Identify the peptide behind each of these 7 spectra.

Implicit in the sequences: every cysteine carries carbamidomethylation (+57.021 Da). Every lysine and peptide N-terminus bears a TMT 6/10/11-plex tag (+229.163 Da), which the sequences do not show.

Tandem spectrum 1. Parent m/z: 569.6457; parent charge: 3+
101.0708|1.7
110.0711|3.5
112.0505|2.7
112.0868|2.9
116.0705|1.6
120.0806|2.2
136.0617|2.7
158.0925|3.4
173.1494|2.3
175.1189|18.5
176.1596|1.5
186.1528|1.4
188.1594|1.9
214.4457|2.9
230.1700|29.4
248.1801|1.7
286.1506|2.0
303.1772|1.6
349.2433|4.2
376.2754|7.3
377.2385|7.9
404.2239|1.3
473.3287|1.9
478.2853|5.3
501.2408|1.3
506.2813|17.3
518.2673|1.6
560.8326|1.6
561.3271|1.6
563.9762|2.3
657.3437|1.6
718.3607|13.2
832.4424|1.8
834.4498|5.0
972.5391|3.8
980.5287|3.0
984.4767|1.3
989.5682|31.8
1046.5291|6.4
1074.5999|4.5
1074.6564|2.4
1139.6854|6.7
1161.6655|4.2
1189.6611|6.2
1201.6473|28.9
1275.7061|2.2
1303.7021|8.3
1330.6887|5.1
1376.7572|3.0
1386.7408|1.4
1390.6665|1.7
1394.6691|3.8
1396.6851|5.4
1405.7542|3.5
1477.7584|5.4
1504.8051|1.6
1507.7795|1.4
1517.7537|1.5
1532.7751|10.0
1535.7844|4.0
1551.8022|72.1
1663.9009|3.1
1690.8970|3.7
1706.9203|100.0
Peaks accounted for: 175.1189: y1 | 303.1772: y2 | 404.2239: y3 | 518.2673: y4 | 989.5682: y6 | 1201.6473: y8 | 1330.6887: y9 | 377.2385: b1 | 506.2813: b2 | 718.3607: b4 | 1189.6611: b6 | 1303.7021: b7 | 158.0925: y1-NH3 | 286.1506: y2-NH3 | 501.2408: y4-NH3 | 972.5391: y6-NH3 | 1386.7408: b8-H2O | 349.2433: a1 | 478.2853: a2 | 1161.6655: a6 | 1275.7061: a7 | 1706.9203: precursor | 101.0708: Q immonium | 112.0868: R-NH3 immonium | 120.0806: F immonium | 230.1700: intact tag
Top hit: FEPDNKNTQR
Confidence in the match: 99%
Also possible: none
Elemental formula: C68[13C]8H121N19[15N]2O23
Organism: Homo sapiens
Measured neutral mass: 1705.915 Da

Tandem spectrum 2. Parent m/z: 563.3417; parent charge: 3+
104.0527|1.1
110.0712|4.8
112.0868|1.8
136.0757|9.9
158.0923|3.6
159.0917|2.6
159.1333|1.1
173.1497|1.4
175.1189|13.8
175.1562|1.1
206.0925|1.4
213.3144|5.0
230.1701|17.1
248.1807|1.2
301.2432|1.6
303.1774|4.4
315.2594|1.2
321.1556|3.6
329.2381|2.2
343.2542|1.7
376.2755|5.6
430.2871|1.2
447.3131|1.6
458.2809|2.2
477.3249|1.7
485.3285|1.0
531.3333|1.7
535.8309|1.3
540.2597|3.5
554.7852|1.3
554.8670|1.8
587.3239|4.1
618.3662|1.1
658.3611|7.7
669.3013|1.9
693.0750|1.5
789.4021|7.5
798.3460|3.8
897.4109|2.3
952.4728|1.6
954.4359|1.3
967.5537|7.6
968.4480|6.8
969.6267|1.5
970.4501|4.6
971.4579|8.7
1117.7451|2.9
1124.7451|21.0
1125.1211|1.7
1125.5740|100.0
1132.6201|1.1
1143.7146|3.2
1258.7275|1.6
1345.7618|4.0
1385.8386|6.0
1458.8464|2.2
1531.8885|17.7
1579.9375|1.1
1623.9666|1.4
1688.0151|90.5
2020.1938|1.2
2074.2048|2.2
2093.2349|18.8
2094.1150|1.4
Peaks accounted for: 175.1189: y1 | 303.1774: y2 | 535.8309: y7²⁺ | 1258.7275: y9 | 1345.7618: y10 | 343.2542: b1 | 430.2871: b2 | 618.3662: b4 | 1143.7146: b7 | 1385.8386: b9 | 158.0923: y1-NH3 | 315.2594: a1 | 1688.0151: precursor | 112.0868: R-NH3 immonium | 230.1701: intact tag
Top hit: ISSTPAKLEQR
Confidence in the match: 90%
Also possible: none
Elemental formula: C68[13C]8H132N18[15N]2O22
Organism: Homo sapiens
Measured neutral mass: 1687.003 Da

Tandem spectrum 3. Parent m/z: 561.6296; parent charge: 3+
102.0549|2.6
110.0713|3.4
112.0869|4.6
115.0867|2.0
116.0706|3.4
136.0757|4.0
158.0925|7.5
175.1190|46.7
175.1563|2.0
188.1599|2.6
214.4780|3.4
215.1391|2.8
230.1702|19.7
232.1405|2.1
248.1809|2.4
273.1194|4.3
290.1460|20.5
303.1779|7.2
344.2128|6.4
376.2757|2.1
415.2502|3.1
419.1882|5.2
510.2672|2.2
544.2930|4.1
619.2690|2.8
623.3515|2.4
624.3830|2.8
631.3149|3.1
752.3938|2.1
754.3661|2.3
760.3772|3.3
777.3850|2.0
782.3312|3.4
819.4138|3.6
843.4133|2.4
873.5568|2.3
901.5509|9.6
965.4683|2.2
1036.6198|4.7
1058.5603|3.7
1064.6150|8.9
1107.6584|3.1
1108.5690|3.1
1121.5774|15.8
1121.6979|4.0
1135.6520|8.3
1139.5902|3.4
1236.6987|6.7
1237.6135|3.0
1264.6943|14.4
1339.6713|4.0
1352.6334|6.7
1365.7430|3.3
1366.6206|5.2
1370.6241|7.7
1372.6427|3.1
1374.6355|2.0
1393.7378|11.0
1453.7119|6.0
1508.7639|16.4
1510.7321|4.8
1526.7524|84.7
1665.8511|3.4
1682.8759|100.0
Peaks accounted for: 175.1190: y1 | 290.1460: y2 | 419.1882: y3 | 619.2690: y5 | 782.3312: y6 | 1139.5902: y7 | 1339.6713: y9 | 344.2128: b1 | 415.2502: b2 | 544.2930: b3 | 901.5509: b4 | 1064.6150: b5 | 1135.6520: b6 | 1264.6943: b7 | 1393.7378: b8 | 1508.7639: b9 | 158.0925: y1-NH3 | 273.1194: y2-NH3 | 1121.5774: y7-H2O | 873.5568: a4 | 1036.6198: a5 | 1107.6584: a6 | 1236.6987: a7 | 1365.7430: a8 | 1682.8759: precursor | 102.0549: E immonium | 112.0869: R-NH3 immonium | 136.0757: Y immonium | 230.1702: intact tag
Top hit: NAEKYAEEDR
Confidence in the match: 99%
Also possible: none
Elemental formula: C66[13C]8H117N17[15N]2O25
Organism: Homo sapiens
Measured neutral mass: 1681.867 Da

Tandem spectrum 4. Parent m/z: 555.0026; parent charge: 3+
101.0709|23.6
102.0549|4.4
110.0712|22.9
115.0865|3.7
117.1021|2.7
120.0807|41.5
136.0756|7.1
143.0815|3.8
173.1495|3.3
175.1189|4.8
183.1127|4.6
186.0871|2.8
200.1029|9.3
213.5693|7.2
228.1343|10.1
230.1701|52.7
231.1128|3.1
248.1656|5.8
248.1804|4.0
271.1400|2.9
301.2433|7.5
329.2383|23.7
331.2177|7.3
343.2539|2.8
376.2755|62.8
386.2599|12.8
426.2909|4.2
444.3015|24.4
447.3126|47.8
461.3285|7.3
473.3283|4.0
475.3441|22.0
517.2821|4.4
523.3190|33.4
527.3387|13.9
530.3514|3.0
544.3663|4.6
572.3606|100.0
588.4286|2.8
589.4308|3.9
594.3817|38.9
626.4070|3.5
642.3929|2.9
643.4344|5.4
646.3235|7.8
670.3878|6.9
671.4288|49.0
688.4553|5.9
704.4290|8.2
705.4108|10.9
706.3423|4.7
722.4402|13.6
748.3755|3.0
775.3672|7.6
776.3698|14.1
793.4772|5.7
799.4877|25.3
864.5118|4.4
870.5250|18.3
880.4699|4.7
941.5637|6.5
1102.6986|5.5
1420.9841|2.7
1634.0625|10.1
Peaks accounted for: 376.2755: y1 | 447.3126: y2 | 594.3817: y3 | 722.4402: y4 | 793.4772: y5 | 864.5118: y6 | 331.2177: b1 | 444.3015: b2 | 572.3606: b3 | 671.4288: b4 | 799.4877: b5 | 870.5250: b6 | 941.5637: b7 | 704.4290: y4-H2O | 705.4108: y4-NH3 | 426.2909: b2-H2O | 544.3663: a3 | 643.4344: a4 | 115.0865: int AA-CO | 143.0815: int AA | 200.1029: int QA | 228.1343: int QV | 271.1400: int QAA | 101.0709: Q immonium | 120.0807: F immonium | 230.1701: intact tag
Top hit: TLQVQAAQFAK
Confidence in the match: 99%
Also possible: none
Elemental formula: C70[13C]8H129N17[15N]2O20
Organism: Homo sapiens
Measured neutral mass: 1661.986 Da

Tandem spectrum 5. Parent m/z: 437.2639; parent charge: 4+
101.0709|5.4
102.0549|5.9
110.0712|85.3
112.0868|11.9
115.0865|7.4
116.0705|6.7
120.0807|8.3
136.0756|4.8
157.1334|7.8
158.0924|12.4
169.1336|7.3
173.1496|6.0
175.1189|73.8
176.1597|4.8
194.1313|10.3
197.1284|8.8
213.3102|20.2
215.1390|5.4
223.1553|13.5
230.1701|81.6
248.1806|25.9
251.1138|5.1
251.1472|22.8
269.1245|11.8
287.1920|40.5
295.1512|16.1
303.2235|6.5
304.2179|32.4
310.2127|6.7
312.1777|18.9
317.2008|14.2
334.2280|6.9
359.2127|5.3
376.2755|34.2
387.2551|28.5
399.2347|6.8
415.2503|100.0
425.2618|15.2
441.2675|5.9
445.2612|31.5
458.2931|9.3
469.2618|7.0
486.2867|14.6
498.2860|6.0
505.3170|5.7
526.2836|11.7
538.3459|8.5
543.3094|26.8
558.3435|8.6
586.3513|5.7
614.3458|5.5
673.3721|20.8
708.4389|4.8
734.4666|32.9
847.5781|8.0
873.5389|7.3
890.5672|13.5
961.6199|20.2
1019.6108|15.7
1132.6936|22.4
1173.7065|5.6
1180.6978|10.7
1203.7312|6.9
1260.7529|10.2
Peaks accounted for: 175.1189: y1 | 312.1777: y2 | 425.2618: y3 | 538.3459: y4 | 734.4666: y6 | 890.5672: y7 | 1019.6108: y8 | 1132.6936: y9 | 1203.7312: y10 | 1260.7529: y11 | 287.1920: b1 | 415.2503: b2 | 486.2867: b3 | 543.3094: b4 | 614.3458: b5 | 158.0924: y1-NH3 | 295.1512: y2-NH3 | 873.5389: y7-NH3 | 558.3435: y9-NH3²⁺ | 469.2618: b3-NH3 | 526.2836: b4-NH3 | 387.2551: a2 | 458.2931: a3 | 586.3513: a5 | 169.1336: int PV-CO | 197.1284: int PV | 310.2127: int PVL | 399.2347: int LER | 101.0709: Q immonium | 102.0549: E immonium | 110.0712: H immonium | 112.0868: R-NH3 immonium | 230.1701: intact tag
Top hit: GQAGALERPVLIHR
Confidence in the match: 99%
Also possible: none
Elemental formula: C74[13C]4H133N24[15N]O20
Organism: Homo sapiens
Measured neutral mass: 1745.026 Da

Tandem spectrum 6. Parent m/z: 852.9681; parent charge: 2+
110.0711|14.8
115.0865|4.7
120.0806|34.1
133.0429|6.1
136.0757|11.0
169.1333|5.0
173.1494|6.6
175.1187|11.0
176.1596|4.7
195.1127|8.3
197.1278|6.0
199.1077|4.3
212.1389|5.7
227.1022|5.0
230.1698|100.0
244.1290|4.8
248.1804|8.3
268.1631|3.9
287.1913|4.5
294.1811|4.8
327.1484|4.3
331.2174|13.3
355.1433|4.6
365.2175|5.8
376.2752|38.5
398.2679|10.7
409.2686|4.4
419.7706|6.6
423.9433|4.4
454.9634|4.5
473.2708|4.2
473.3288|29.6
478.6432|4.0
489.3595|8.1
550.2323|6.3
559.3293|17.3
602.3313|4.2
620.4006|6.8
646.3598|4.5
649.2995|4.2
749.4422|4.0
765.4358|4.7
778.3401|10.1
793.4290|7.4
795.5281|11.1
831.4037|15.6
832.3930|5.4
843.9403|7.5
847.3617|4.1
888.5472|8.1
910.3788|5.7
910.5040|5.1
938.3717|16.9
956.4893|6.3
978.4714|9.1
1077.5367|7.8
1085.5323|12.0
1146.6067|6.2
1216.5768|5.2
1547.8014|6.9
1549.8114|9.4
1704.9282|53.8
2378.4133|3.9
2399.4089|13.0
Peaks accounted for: 376.2752: y1 | 489.3595: y2 | 620.4006: y3 | 749.4422: y4 | 1146.6067: y7 | 331.2174: b1 | 559.3293: b3 | 646.3598: b4 | 793.4290: b5 | 956.4893: b6 | 1085.5323: b7 | 1216.5768: b8 | 765.4358: a5 | 1704.9282: precursor | 120.0806: F immonium | 136.0757: Y immonium | 230.1698: intact tag
Top hit: TLDSFYEMLK
Confidence in the match: 99%
Also possible: none
Elemental formula: C73[13C]8H127N13[15N]2O22S
Organism: Homo sapiens
Measured neutral mass: 1703.922 Da

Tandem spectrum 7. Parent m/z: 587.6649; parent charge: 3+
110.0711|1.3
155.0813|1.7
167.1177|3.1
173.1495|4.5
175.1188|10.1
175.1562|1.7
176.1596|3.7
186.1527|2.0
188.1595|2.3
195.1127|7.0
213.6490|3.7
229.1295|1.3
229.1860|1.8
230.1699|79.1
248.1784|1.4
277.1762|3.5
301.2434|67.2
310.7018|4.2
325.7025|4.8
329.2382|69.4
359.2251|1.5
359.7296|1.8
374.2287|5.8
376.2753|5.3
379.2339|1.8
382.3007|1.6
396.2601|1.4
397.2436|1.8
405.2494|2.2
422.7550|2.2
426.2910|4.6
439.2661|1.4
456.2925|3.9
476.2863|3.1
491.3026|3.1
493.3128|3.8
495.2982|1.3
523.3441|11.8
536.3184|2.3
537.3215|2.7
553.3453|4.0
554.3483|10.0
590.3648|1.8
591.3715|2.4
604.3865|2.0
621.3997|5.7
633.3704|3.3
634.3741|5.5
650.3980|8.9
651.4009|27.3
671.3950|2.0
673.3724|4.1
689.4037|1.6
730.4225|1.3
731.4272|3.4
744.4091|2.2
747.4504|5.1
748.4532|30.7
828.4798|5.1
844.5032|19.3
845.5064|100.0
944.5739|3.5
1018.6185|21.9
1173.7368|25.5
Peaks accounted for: 376.2753: y1 | 491.3026: y2 | 604.3865: y3 | 329.2382: b1 | 673.3724: b4 | 744.4091: b5 | 301.2434: a1 | 230.1699: intact tag
Top hit: VTQDATPGSALDK
Confidence in the match: 99%
Also possible: none
Elemental formula: C70[13C]8H131N17[15N]2O26
Organism: Homo sapiens
Measured neutral mass: 1759.973 Da

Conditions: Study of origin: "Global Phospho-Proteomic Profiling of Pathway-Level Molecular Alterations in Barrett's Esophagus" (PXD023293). The analysed material came from Homo sapiens. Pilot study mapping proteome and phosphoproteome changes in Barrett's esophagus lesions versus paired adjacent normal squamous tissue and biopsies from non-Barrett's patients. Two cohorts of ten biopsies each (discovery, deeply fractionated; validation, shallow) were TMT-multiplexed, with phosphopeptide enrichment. Peptides were generated by digestion with trypsin. The mass spectrometer used for acquisition was Q Exactive HF-X. Fragment peaks have been charge-reduced to 1+ wherever their charge could be determined.